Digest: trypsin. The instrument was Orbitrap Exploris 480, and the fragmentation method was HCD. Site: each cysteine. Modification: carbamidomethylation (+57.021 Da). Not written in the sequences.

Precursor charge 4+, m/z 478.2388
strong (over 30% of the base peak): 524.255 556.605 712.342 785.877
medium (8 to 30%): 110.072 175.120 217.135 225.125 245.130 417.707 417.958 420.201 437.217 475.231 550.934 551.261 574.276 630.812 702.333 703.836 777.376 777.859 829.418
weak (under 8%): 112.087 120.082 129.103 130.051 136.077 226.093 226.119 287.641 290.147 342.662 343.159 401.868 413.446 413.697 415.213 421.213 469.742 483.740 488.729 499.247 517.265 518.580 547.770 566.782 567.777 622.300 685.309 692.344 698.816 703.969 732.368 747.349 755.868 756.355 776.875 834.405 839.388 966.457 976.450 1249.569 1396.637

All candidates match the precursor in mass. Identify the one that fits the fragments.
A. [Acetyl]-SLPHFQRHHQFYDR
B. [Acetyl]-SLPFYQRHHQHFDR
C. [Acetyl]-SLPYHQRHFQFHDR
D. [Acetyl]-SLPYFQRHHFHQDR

Best fit: B
Matched b and y fragment ions: 7 for A, 19 for B, 10 for C and 14 for D.

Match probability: 99%
Ion assignments:
110.072,H immonium
112.087,R-NH3 immonium
120.082,F immonium
130.051,b1
136.077,Y immonium
175.120,y1
217.135,int PF-CO
225.125,b2-H2O
245.130,int PF
287.641,y4++
290.147,y2
342.662,y5-H2O++
343.159,y5-NH3++
417.707,y12++++
417.958,y12++++ isotope
420.201,y6++
437.217,y3
475.231,y10+++
488.729,y7++
524.255,y11+++
556.605,y12+++
566.782,y8++
574.276,y4
622.300,y9-NH3++
630.812,y9++
685.309,y5-NH3
702.333,y5
703.836,y10-NH3++
712.342,y10++
776.875,y11-H2O++
777.376,y11-H2O++ isotope
785.877,y11++
829.418,int PFYQRH
834.405,y12++
839.388,y6
976.450,y7